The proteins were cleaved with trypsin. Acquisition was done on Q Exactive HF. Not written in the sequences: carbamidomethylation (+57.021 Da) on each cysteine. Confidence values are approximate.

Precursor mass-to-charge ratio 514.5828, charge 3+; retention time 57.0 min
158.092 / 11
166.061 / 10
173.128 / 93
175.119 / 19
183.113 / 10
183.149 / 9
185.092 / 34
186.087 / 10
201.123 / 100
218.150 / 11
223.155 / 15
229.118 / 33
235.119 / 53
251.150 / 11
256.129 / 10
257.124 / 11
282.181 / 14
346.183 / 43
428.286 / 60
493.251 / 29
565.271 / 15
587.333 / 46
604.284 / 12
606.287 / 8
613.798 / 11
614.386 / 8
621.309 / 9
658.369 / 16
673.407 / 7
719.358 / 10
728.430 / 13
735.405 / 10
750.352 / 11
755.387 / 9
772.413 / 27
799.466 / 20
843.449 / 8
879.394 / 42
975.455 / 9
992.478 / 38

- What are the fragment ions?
  175.12 = y1 +R; 346.18 = y4 +GGG; 493.25 = y5 +F; 621.31 = y6 +Q; 750.35 = y7 +E; 879.39 = y8 +E; 992.48 = y9 +I; 565.27 = y10²⁺ +H; 613.80 = y11²⁺ +P; 201.12 = b2 +SL; 158.09 = y1-NH3; 604.28 = y6-NH3; 975.46 = y9-NH3; 183.11 = b2-H2O; 173.13 = a2; 223.16 = int HI-CO; 229.12 = int LD; 235.12 = int PH; 251.15 = int HI; 606.29 = int PHIEE

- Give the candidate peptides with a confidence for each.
  SLDPHIEEQFGGGR (very high, 99%)

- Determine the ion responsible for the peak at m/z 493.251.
  You are looking at y5 at m/z 493.251, which corresponds to the last 5 residues (FGGGR), charge 1+.

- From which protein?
  40S ribosomal protein S8 (KK1_029556, A0A151S1X3), residues 167 to 180.

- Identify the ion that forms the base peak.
  Assignment for m/z 201.123: b2, i.e. the first 2 residues (SL), charge 1+.